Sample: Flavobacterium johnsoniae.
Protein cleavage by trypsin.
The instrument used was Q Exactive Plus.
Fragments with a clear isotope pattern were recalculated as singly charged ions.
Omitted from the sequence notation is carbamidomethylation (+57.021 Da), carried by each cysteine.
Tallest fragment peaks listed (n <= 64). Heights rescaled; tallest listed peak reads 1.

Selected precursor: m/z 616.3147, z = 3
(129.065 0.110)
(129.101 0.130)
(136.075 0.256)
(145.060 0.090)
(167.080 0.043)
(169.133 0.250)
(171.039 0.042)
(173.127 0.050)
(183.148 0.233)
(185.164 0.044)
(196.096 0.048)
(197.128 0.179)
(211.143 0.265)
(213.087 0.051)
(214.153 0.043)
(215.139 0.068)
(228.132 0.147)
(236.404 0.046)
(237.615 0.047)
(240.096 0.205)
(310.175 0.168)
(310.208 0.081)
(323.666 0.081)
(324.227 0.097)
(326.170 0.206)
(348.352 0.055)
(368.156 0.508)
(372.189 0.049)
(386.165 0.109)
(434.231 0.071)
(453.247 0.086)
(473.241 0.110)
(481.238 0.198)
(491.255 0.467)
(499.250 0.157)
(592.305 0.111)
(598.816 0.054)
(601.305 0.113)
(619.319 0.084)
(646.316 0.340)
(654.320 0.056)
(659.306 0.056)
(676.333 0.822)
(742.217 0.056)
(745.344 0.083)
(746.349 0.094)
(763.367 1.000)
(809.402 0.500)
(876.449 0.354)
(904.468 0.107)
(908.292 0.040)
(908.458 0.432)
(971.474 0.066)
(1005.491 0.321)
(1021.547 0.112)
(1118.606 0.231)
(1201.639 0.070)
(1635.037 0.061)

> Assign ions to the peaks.
434.231 [y4], 491.255 [y5], 619.319 [y6], 676.333 [y7], 763.367 [y8], 876.449 [y9], 1005.491 [y10], 601.305 [y12++], 386.165 [b3], 499.250 [b4], 646.316 [b5], 971.474 [b8], 473.241 [y5-H2O], 237.615 [y5-NH3++], 659.306 [y7-NH3], 745.344 [y8-H2O], 746.349 [y8-NH3], 592.305 [y12-H2O++], 240.096 [b2-H2O], 368.156 [b3-H2O], 481.238 [b4-H2O], 145.060 [SG internal], 169.133 [PV-CO internal], 197.128 [PV internal], 326.170 [PVE internal]

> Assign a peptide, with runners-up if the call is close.
EQQIFPVELSGQGTTGR [99%]

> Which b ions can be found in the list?
b3, b4, b5 and b8.

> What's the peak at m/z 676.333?
m/z 676.333 is y7: the last 7 residues (GQGTTGR), charge 1+.